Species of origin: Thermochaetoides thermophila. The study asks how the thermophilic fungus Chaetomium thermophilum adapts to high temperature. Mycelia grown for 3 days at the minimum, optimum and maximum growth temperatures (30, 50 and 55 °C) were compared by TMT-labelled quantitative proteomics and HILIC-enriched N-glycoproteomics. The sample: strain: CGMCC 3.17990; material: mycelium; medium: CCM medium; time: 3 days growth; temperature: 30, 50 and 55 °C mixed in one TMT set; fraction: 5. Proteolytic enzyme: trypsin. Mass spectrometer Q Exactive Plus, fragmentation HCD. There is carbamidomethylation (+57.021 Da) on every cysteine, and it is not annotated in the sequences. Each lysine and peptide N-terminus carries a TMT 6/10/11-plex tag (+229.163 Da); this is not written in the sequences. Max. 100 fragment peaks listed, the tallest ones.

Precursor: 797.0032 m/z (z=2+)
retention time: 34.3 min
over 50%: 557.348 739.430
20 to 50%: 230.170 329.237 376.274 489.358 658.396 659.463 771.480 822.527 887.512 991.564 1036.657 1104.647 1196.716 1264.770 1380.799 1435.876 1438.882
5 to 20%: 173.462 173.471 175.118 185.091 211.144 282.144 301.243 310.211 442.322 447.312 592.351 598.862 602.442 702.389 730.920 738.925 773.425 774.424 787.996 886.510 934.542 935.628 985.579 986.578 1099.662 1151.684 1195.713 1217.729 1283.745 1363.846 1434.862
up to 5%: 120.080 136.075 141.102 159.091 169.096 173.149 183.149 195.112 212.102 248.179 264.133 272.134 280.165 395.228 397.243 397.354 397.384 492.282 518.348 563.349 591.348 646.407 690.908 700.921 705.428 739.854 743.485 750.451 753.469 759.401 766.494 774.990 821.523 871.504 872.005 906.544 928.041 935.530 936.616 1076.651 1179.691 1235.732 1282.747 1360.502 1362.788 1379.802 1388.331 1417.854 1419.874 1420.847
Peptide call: VLDTLYGIIK - 99%
PTMs: only the fixed ones; Mass error: -2.3 ppm; Bond coverage: 9 of 9; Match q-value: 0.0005; Protein match: mRNA 3'-end-processing protein RNA14 (CTHT_0016880, G0S2D8); Location: 526-535; Protein's organism: Chaetomium thermophilum; Order not shown by the fragments: none
Ion assignments:
136.075,immonium Y
230.170,cleaved tag
301.243,a(1)
329.237,b(1)
376.274,y(1)
442.322,b(2)
489.358,y(2)
557.348,b(3)
602.442,y(3)
658.396,b(4)
659.463,y(4)
743.485,a(5)
753.469,b(5)-H2O
771.480,b(5)
787.996,p-H2O++
822.527,y(5)
906.544,a(6)
934.542,b(6)
991.564,b(7)
1036.657,y(7)
1076.651,a(8)
1104.647,b(8)
1151.684,y(8)
1217.729,b(9)
1264.770,y(9)